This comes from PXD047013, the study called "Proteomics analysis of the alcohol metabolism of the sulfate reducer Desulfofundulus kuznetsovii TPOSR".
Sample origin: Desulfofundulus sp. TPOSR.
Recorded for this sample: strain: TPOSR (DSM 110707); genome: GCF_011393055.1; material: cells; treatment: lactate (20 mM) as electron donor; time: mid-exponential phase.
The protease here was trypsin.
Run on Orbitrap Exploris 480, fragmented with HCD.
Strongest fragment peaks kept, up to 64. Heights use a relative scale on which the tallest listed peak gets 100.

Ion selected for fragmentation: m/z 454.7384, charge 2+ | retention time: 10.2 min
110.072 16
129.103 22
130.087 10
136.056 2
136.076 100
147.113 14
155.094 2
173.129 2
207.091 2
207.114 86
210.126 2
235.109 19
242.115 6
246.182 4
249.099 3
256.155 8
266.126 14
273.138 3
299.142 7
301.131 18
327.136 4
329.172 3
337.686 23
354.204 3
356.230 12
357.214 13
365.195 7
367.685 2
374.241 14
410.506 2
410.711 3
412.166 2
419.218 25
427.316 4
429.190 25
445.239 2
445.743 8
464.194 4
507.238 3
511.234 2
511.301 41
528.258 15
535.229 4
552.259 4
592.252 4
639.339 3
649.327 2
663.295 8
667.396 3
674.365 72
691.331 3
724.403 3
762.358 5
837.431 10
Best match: AYYHQVK
Conf.: secure
Matched intensity: 90%; Bond coverage: 6 of 6; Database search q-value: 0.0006; Neutral mass: 907.462 Da; Specificity: one end was not made by the enzyme; Order taken from the database: none
Matched peaks:
136.076  imm Y
207.114  a2
674.365  y5
511.301  y4
429.190  int. YHQ
419.218  y6^2+
337.686  y5^2+
129.103  y1-H2O
235.109  b2
301.131  int. YH
110.072  imm H
528.258  int. YHQV
374.241  y3
147.113  y1
266.126  int. HQ
357.214  y3-NH3
356.230  y3-H2O
130.087  y1-NH3
837.431  y6
663.295  b5
256.155  y4^2+
299.142  int. YY-CO
365.195  int. HQV
762.358  b6
535.229  b4
246.182  y2
464.194  int. YYH
327.136  int. YY
592.252  int. YYHQ
329.172  y5-NH3^2+
507.238  a4
273.138  int. YH-CO